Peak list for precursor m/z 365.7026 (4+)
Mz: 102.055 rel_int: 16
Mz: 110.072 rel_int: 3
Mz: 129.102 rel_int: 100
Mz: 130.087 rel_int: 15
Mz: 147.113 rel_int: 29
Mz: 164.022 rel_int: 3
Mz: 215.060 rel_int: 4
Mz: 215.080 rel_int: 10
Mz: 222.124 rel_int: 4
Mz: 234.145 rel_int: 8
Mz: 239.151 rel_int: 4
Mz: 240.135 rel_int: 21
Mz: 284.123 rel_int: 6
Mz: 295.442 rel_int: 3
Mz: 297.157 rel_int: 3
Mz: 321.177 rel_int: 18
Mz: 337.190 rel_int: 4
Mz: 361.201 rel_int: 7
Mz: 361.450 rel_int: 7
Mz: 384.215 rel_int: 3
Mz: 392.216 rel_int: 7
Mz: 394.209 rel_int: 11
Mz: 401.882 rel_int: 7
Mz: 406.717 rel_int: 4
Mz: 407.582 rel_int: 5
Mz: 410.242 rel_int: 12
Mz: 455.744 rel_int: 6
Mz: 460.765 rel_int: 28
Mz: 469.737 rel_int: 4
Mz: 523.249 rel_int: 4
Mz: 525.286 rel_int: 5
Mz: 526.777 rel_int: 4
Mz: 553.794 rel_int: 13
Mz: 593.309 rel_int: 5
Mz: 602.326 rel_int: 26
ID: QKPGETSRALASSK (prob. 0.99)
PTMs: none
Elemental formula: C60H106N20O22
Calculated mass: 1458.7791 Da
Error: +1.5 ppm
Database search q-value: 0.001
Protein match: Activated RNA polymerase II transcriptional coactivator p15 (Sub1, P11031)
Protein's organism: Mus musculus
Order taken from the database: Q1-K2, S7-L10
Identified fragments: y1 147.113; y2 234.145; y3 321.177; y4 392.216; y8^2 410.242; y9^2 460.765; y10^2 525.286; y11^2 553.794; y12^2 602.326; y12^3 401.882; y1-H2O 129.102; y1-NH3 130.087; y12-H2O^2 593.309; b2-H2O 239.151; b2-NH3 240.135; b3-NH3 337.190; b4-NH3 394.209; b5-NH3 523.249; b9-NH3^2 469.737; p-H2O^4 361.201; p-NH3^4 361.450; int PGE 284.123; imm(E) 102.055

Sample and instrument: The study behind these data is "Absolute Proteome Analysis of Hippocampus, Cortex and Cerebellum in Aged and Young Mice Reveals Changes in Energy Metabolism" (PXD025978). Species of origin: Mus musculus. Recorded for this sample: strain: C57BL/10J; extract: SDS lysate, MED FASP LysC and trypsin digest. Peptides were generated by digestion with trypsin. Fragmentation: HCD; instrument: Q Exactive HF.